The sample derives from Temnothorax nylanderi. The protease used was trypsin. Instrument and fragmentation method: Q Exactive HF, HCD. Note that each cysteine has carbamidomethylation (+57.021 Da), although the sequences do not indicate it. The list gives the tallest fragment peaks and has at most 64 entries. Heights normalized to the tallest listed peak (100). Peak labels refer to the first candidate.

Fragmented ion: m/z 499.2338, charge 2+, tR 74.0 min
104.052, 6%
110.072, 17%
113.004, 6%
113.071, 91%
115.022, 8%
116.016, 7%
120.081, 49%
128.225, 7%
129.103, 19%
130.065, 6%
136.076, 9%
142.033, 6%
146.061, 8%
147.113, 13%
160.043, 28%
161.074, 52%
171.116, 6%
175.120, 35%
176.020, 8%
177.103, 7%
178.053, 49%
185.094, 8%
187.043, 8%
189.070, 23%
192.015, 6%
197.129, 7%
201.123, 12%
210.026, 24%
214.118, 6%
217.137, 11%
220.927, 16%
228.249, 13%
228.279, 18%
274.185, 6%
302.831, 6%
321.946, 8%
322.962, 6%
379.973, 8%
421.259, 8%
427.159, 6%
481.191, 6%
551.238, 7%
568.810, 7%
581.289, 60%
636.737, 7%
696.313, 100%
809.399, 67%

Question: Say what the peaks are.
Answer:
- y1, 175.120
- y2, 274.185
- y3, 421.259
- y4, 581.289
- y5, 696.313
- y6, 809.399
- b2, 189.070
- a2, 161.074
- imm. M, 104.052
- imm. F, 120.081

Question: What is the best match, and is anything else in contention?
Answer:
  GMIDCFVR | 0.99